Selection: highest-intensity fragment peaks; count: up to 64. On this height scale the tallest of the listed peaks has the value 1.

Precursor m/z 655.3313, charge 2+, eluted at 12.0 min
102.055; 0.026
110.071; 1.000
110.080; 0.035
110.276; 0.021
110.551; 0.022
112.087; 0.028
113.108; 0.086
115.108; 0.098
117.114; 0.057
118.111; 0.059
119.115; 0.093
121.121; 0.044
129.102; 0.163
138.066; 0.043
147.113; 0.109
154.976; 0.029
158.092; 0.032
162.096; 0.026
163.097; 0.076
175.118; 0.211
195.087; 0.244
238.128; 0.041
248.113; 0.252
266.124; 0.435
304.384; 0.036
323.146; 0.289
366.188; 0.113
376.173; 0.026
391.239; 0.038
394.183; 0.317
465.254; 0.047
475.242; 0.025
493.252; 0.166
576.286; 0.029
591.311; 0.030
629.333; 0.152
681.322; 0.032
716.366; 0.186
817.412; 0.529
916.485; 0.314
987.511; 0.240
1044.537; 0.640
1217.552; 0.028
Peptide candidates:
* AGHGAVTSPQTQR - very high, 99%
Intensity explained: 83%
Bond coverage: 8 of 12
Neutral mass: 1308.648 Da
Labelled peaks: imm. H (110.071), imm. R-17 (112.087), y1-17 (158.092), y1 (175.118), internal GH (195.087), a3 (238.128), b3-18 (248.113), b3 (266.124), b4 (323.146), a5 (366.188), b5-18 (376.173), b5 (394.183), a6 (465.254), b6-18 (475.242), b6 (493.252), b7-18 (576.286), y11^2+ (591.311), y5 (629.333), b8 (681.322), y6 (716.366), y7 (817.412), y8 (916.485), y9 (987.511), y10 (1044.537)

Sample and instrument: The origin of the sample is Prorocentrum donghaiense. Experimental condition: material: cells (field phytoplankton); setting: coastal sea, dinoflagellate bloom area; extract: tryptic peptides, high-pH reversed-phase fraction. Proteolysis was carried out with trypsin. Tandem mass spectra were obtained on Q Exactive HF by means of HCD fragmentation.